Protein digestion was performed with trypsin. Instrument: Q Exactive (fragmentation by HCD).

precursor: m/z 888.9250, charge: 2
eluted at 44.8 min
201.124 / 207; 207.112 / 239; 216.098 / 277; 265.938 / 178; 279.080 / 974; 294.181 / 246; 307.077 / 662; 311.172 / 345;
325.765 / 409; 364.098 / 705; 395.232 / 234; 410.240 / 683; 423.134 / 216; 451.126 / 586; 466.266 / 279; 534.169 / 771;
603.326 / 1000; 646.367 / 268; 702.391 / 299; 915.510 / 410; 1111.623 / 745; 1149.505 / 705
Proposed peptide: C[Pyro-carbamidomethyl]YGSTNPVNVVHATFK (75%); alternatively anything else (25%)
Neutral mass: 1775.835 Da
Peaks accounted for: int TN = 216.098; a2 = 279.080; y2 = 294.181; b2 = 307.077; int NPV = 311.172; b3 = 364.098; y3 = 395.232; int PVNV = 410.240; a4 = 423.134; b4 = 451.126; y4 = 466.266; b5-H2O = 534.169; y5 = 603.326; int PVNVVH = 646.367; y6 = 702.391; y8 = 915.510; y10 = 1111.623